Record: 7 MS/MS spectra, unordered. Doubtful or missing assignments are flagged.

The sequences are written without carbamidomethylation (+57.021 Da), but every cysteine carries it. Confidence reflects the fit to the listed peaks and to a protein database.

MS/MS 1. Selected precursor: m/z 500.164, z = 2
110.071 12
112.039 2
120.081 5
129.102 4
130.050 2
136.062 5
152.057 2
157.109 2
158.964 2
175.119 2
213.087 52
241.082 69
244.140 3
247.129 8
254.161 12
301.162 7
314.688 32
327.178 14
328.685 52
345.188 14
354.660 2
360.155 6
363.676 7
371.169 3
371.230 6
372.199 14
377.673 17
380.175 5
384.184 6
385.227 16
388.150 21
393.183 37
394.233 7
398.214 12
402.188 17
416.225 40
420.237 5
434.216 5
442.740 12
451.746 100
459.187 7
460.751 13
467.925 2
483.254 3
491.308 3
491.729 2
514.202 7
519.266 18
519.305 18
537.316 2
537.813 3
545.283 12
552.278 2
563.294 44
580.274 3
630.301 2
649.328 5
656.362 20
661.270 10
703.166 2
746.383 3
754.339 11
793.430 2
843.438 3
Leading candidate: (+42.01)-S(+79.97)EFATS(+79.97)R
Certainty: 90%
Could also be: (+42.01)-S(+79.97)EFAT(+79.97)SR [5%]
These differ only in where the modification sits.
Molecular formula: C35H56N10O20P2
Observed mass: 998.313 Da
Assignments for the first candidate: 175.12 [y1] | 514.20 [y4] | 661.27 [y5] | 157.11 [y1-H2O] | 244.14 [y2-H3PO4] | 345.19 [y3-H3PO4] | 416.23 [y4-H3PO4] | 563.29 [y5-H3PO4] | 241.08 [b2-H3PO4] | 388.15 [b3-H3PO4] | 459.19 [b4-H3PO4] | 120.08 [F immonium]

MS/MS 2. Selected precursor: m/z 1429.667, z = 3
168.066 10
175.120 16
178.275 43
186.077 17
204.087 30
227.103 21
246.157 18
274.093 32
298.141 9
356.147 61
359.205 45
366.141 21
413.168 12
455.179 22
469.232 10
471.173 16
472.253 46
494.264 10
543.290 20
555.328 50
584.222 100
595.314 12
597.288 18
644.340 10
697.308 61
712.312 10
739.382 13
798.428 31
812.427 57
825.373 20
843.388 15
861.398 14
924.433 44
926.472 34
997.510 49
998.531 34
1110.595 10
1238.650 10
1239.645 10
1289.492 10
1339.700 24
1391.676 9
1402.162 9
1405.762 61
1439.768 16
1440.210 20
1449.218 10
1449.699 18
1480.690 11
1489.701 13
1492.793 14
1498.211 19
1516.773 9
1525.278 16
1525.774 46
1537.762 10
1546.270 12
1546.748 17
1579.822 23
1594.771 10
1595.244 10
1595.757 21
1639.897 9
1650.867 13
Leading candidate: unidentified
Observed mass: 4285.979 Da

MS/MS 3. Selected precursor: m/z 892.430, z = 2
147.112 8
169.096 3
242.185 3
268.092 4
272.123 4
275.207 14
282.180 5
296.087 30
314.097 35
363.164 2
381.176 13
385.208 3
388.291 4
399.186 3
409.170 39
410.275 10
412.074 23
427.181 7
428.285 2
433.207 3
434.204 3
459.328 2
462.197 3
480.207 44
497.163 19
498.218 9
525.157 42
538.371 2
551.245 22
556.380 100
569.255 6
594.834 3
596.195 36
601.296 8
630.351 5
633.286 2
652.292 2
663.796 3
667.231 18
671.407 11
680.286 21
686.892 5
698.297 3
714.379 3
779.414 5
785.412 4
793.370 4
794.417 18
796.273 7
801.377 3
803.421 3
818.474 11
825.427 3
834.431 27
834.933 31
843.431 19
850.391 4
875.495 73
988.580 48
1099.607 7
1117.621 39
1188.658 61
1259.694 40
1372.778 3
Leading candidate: (+42.01)-SS(+79.97)DLAAELGFDPALKK
Certainty: 70%
Could also be: (+42.01)-S(+79.97)SDLAAELGFDPALKK [30%]
These differ only in where the modification sits.
Observed mass: 1782.845 Da
Assignments for the first candidate: 147.11 [y1] | 275.21 [y2] | 388.29 [y3] | 459.33 [y4] | 556.38 [y5] | 671.41 [y6] | 818.47 [y7] | 875.50 [y8] | 988.58 [y9] | 1117.62 [y10] | 1188.66 [y11] | 594.83 [y11++] | 1259.69 [y12] | 630.35 [y12++] | 1372.78 [y13] | 686.89 [y13++] | 412.07 [b3] | 525.16 [b4] | 596.20 [b5] | 667.23 [b6] | 796.27 [b7] | 1099.61 [y10-H2O] | 314.10 [b3-H3PO4] | 427.18 [b4-H3PO4] | 498.22 [b5-H3PO4] | 569.26 [b6-H3PO4] | 698.30 [b7-H3PO4] | 497.16 [a4] | 843.43 [p-H3PO4++] | 169.10 [internal PA] | 242.19 [internal LK] | 272.12 [internal AAE] | 282.18 [internal PAL] | 385.21 [internal LAAE] | 410.28 [internal PALK] | 433.21 [internal LGFD]

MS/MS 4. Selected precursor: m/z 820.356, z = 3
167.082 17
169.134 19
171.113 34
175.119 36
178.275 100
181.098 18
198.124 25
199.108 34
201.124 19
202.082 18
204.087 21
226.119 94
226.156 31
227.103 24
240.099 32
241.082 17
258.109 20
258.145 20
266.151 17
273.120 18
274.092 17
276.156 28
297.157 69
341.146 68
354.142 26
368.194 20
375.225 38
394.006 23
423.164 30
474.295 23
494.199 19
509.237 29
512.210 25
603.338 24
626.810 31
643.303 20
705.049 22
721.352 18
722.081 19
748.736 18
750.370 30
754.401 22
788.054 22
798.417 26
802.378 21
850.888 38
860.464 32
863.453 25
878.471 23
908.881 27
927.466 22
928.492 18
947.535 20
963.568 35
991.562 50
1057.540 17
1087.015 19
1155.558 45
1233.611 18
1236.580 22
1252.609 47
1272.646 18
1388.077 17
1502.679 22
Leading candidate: no peptide assigned
Observed mass: 2458.046 Da

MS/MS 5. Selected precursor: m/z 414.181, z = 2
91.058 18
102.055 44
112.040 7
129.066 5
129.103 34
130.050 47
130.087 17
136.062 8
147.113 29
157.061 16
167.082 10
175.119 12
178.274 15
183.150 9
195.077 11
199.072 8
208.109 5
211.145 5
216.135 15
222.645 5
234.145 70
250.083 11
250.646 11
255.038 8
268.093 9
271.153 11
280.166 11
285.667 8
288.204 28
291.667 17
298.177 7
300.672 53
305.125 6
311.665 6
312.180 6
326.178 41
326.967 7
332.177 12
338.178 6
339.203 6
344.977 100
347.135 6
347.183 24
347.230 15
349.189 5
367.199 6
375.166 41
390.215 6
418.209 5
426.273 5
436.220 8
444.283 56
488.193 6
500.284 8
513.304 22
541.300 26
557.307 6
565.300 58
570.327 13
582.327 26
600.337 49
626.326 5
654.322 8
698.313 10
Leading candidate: (+42.01)-SSS(+79.97)PLSK
Certainty: 95%
Molecular formula: C31H55N8O16P
Observed mass: 826.347 Da
Assignments: 147.11 [y1] | 234.15 [y2] | 347.23 [y3] | 444.28 [y4] | 222.65 [y4++] | 698.31 [y6] | 130.05 [b1] | 129.10 [y1-H2O] | 130.09 [y1-NH3] | 216.14 [y2-H2O] | 426.27 [y4-H2O] | 513.30 [y5-H3PO4] | 600.34 [y6-H3PO4] | 300.67 [y6-H3PO4++] | 199.07 [b2-H2O] | 102.06 [a1] | 280.17 [internal PLS-H2O] | 298.18 [internal PLS]

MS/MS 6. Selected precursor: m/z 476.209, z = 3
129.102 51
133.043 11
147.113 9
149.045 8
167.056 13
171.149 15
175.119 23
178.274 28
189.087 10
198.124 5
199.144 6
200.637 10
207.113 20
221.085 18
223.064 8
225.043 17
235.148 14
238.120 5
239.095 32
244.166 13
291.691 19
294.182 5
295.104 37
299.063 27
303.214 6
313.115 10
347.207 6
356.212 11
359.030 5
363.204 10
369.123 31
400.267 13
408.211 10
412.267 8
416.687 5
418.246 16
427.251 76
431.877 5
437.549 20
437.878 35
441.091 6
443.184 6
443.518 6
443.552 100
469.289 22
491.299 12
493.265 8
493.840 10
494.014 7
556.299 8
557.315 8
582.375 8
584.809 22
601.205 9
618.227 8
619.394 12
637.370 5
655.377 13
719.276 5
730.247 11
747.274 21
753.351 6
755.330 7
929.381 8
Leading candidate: CGERDELS(+79.97)PKR
Certainty: 99%
Molecular formula: C53H92N19O23PS
Observed mass: 1425.605 Da
Assignments: 175.12 [y1] | 303.21 [y2] | 400.27 [y3] | 200.64 [y3++] | 618.23 [b5] | 747.27 [b6] | 469.29 [y4-H3PO4] | 235.15 [y4-H3PO4++] | 582.38 [y5-H3PO4] | 291.69 [y5-H3PO4++] | 356.21 [y6-H3PO4++] | 556.30 [y9-H3PO4++] | 584.81 [y10-H3PO4++] | 601.21 [b5-NH3] | 730.25 [b6-NH3] | 929.38 [b8-H3PO4] | 133.04 [a1] | 719.28 [a6] | 443.55 [p-H3PO4+++]

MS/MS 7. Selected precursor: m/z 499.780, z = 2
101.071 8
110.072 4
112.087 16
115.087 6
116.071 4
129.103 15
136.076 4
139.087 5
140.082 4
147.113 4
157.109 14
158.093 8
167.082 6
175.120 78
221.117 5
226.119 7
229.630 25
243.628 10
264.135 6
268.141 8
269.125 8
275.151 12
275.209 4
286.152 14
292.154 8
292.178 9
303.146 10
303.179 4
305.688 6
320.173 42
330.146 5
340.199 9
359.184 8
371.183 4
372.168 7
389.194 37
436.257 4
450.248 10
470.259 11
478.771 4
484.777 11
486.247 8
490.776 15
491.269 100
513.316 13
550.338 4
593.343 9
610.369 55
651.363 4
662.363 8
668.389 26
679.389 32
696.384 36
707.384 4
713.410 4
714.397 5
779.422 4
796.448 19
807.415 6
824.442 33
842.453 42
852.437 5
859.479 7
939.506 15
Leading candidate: no peptide assigned
Observed mass: 997.545 Da

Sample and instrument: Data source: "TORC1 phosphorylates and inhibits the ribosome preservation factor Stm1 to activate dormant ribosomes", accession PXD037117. The study's record names Saccharomyces cerevisiae and Homo sapiens. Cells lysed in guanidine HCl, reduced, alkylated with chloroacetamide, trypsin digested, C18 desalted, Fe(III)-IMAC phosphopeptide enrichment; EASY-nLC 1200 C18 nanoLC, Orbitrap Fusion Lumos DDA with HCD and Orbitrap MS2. The data come from Orbitrap Fusion Lumos.